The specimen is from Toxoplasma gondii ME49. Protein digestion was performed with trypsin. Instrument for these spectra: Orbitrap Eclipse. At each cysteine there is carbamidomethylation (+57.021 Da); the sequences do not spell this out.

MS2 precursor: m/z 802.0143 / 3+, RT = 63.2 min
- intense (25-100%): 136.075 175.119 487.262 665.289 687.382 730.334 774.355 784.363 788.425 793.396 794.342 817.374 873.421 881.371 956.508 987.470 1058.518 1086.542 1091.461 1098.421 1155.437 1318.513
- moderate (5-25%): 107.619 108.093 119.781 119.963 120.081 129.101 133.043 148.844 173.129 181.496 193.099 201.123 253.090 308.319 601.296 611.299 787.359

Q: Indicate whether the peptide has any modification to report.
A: Yes, as follows: oxidation on M19.

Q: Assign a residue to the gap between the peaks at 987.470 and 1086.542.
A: The residue matching the gap of 99.072 is valine (V), residue mass 99.068.

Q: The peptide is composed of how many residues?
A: The peptide has 21 residues.

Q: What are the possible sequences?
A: VTSWHYVGGVYGGCSEDDM[Oxidation]LR
Estimated confidence: high, 99%

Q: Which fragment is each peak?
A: 133.04: C(cam) immonium, 136.08: Y immonium, 173.13: a2, 175.12: y1, 201.12: b2, 601.30: y5-CH4SO, 611.30: b5, 665.29: y5, 730.33: y6-CH4SO, 774.36: b6, 794.34: y6, 817.37: y7-CH4SO, 873.42: b7, 881.37: y7, 987.47: b9, 1086.54: b10, 1098.42: y9, 1155.44: y10, 1318.51: y11